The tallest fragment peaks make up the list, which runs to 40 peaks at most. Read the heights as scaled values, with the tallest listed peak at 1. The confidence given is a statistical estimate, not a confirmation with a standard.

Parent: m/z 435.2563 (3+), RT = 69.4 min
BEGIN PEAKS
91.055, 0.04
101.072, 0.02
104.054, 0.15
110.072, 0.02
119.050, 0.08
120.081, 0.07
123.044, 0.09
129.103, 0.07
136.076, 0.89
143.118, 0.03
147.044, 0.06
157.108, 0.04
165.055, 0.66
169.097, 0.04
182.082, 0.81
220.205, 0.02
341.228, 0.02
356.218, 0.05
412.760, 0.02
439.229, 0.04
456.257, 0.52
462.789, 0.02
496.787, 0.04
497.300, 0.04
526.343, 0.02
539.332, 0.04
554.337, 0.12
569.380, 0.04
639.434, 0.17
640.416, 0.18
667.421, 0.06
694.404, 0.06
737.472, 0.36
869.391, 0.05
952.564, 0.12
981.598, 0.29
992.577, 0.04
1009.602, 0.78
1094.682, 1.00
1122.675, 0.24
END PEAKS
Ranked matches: {"RLADVRIQGLY": "high, 99%"}
Mods: none | Mass error: +4.8 ppm | Intensity explained: 67% | Protein match: Laminin subunit alpha-3 (LAMA3, Q16787) | Position in protein: 1612-1622 | Species: Homo sapiens | Neutral mass: 1302.747 Da
Ion assignments:
101.07,imm(Q)
136.08,imm(Y)
182.08,y1
341.23,b3
356.22,b6^2+
412.76,b7^2+
439.23,b4-NH3
456.26,b4
496.79,b9-NH3^2+
694.40,b6-NH3
952.56,b8
981.60,a9
992.58,b9-NH3
1009.60,b9
1094.68,a10
1122.68,b10

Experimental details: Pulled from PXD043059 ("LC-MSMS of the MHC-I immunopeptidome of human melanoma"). Biological source: Homo sapiens. Sample details: extract: MHC class I immunoprecipitated peptides. The spectra come from peptides that were not subjected to protease digestion. The instrument in this experiment was orbitrap.